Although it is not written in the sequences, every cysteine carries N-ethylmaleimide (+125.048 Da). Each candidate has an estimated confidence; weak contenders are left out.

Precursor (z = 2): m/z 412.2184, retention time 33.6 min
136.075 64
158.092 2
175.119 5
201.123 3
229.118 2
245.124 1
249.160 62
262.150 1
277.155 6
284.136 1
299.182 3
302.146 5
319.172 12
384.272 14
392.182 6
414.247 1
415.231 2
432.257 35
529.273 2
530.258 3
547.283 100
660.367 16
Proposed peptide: YIDIGSR
Conf.: very high
Other contenders: -
PTMs: none | Formula: C36H58N10O12 | Mass error: -1.6 ppm | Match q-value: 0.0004 | Neutral mass: 822.422 Da
Assigned peaks:
- immonium Y, 136.075
- y1-17, 158.092
- y1, 175.119
- internal ID-28, 201.123
- internal ID, 229.118
- y2-17, 245.124
- a2, 249.160
- y2, 262.150
- b2, 277.155
- y3-17, 302.146
- y3, 319.172
- b3, 392.182
- y4-18, 414.247
- y4-17, 415.231
- y4, 432.257
- y5-18, 529.273
- y5-17, 530.258
- y5, 547.283
- y6, 660.367

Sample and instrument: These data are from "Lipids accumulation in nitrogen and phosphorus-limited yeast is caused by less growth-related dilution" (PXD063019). Organisms in this study: Yarrowia lipolytica and Rhodotorula toruloides. Recorded for this sample: strain: IFO0880; material: cells; method: label-free data-dependent acquisition, Orbitrap Fusion Lumos. Proteins were proteolysed with trypsin. Fragmentation | HCD.